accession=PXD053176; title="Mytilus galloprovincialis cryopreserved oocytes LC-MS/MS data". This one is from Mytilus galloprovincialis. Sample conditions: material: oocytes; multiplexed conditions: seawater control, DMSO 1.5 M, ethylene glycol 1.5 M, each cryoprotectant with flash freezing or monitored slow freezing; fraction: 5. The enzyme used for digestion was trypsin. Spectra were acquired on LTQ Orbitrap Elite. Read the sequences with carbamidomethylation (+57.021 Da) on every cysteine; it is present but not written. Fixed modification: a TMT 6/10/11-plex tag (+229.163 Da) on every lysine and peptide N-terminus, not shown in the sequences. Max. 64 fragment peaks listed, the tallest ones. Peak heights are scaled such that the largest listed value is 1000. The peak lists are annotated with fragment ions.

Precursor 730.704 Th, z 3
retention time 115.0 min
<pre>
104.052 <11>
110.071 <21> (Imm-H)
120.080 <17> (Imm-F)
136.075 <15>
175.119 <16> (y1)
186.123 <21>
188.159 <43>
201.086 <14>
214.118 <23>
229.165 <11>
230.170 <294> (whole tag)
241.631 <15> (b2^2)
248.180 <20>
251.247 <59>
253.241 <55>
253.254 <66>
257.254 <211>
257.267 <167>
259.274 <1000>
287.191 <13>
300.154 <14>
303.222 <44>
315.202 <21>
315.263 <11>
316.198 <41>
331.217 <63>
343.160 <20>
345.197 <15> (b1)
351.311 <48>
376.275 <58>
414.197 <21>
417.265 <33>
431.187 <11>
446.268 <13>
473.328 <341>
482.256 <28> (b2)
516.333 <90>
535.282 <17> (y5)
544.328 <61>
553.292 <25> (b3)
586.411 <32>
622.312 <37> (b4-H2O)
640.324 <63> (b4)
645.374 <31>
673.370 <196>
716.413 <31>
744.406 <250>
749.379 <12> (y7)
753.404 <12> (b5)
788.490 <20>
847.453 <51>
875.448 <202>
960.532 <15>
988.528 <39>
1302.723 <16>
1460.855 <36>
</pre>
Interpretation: DHASIQINFADVDTTTGR (0.90)
PTMs: only the fixed ones | Chemical formula: C90[13C]4H149N26[15N]O33 | Monoisotopic mass: 2189.0916 Da | Share of listed intensity explained: 14% | Bond coverage: 8 of 17 | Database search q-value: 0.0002 | Protein: 40S ribosomal protein S21 (MGAL_10B049522, A0A8B6CK63) | Position in protein: 28-45 | Taxon: Mytilus galloprovincialis | Stretches of unproven order: Q6-D11, V12-D13, T14-G17